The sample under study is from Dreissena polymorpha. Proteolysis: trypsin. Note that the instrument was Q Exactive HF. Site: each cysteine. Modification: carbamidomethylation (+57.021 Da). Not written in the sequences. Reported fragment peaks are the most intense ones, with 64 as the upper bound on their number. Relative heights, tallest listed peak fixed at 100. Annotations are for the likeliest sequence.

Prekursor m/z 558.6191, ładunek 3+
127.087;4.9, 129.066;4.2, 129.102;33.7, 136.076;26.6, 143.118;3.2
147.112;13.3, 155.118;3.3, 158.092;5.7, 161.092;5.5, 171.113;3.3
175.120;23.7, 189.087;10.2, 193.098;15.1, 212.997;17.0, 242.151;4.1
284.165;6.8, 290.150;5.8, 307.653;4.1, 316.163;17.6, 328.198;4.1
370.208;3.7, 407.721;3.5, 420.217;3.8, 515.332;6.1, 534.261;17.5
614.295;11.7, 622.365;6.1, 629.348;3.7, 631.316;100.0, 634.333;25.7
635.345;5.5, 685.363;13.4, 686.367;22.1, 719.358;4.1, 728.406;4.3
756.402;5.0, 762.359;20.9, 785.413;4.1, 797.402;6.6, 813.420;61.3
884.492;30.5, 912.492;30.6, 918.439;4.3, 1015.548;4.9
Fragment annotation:
- y1, 175.120
- y4, 420.217
- y5, 534.261
- y6, 631.316
- y6++, 316.163
- y7, 762.359
- y9, 918.439
- b6, 685.363
- b7, 756.402
- b8, 813.420
- b9, 912.492
- y1-NH3, 158.092
- y6-NH3, 614.295
- y6-NH3++, 307.653
- b2-NH3++, 127.087
- a7, 728.406
- a9, 884.492
- internal GA, 129.066
- internal TS-CO, 161.092
- internal TS, 189.087
Plausible peptides:
1) IRETQGAGVMPNGTSR (99%)
PTMs: none | Precursor error: +2.4 ppm | Intensity explained: 62% | Bond coverage: 8 of 15 | Residues the ladder does not order: I1-G6, G13-S15